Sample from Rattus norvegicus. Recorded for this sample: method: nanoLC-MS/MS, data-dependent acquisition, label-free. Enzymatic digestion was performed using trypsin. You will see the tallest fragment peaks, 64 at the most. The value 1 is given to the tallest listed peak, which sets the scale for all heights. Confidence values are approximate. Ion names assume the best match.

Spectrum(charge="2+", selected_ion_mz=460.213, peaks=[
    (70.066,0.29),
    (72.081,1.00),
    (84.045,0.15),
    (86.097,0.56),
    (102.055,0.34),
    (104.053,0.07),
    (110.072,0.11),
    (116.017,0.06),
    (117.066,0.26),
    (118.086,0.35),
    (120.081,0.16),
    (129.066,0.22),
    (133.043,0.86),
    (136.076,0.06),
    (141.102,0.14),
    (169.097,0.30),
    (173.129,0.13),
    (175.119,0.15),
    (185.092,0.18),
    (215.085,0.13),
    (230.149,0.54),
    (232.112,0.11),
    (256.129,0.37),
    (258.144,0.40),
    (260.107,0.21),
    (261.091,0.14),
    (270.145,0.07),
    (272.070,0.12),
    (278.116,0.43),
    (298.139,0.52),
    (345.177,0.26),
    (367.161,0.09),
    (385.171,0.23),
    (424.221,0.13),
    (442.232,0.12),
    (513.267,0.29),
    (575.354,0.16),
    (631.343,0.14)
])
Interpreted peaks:
m/z 70.066: imm P
m/z 72.081: imm V
m/z 84.045: imm E-H2O
m/z 86.097: imm L/I
m/z 102.055: imm E
m/z 117.066: a(1)
m/z 118.086: y(1)
m/z 133.043: imm C(cam)
m/z 141.102: internal PA-CO
m/z 169.097: internal PA
m/z 185.092: internal SP
m/z 230.149: a(2)
m/z 256.129: internal SPA
m/z 258.144: b(2)
m/z 260.107: y(2)-H2O
m/z 278.116: y(2)
m/z 298.139: internal PAE
m/z 345.177: b(3)
m/z 385.171: internal SPAE
m/z 424.221: b(4)-H2O
m/z 442.232: b(4)
m/z 513.267: b(5)
Candidate sequences:
- [Carbamidomethyl]-SLSPAEC[Carbamidomethyl]V [favoured, 75%]
Precursor neutral mass: 918.411 Da